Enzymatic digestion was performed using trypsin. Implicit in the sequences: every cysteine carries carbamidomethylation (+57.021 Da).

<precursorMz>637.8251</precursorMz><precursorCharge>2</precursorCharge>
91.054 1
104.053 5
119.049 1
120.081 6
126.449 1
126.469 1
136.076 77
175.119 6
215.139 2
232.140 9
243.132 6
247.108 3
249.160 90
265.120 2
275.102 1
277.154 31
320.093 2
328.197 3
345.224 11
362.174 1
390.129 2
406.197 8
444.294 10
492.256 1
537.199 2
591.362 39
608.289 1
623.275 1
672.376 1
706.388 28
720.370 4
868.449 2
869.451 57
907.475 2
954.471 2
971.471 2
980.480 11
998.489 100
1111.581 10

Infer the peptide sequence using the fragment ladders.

The precursor m/z of 637.8251 at charge 2+ translates to a neutral mass of 1273.636 Da.

y ladder (C-terminus first), start = water + proton (19.018):
y1 175.119: +156.101 = R
y2 232.140: +57.021 = G
y3 345.224: +113.084 = L/I
y4 444.294: +99.070 = V
y5 591.362: +147.068 = F
y6 706.388: +115.026 = D
y7 869.451: +163.063 = Y
y8 998.489: +129.038 = E
y9 1111.581: +113.092 = L/I
From the last y ion to the whole peptide (MH+): 163.06 = Y

In the b series, reading runs from the N-terminus and begins at a proton (1.007):
b2 277.154: +276.147 = possibly L/I + Y
b3 406.197: +129.043 = E

The spectrum matches YLEYDFVLGR, whose calculated mass is 1273.634 Da. The steps do not tell L from I, so the letters chosen there are not shown by the ladders.

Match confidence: 0.99
Fragment matches: 120.081 [Imm-F], 136.076 [Imm-Y], 175.119 [y1], 215.139 [internal-LE-CO], 232.140 [y2], 243.132 [internal-LE], 249.160 [a2], 277.154 [b2], 328.197 [y3-NH3], 345.224 [y3], 362.174 [internal-DFV], 406.197 [b3], 444.294 [y4], 591.362 [y5], 706.388 [y6], 869.451 [y7], 980.480 [y8-H2O], 998.489 [y8], 1111.581 [y9]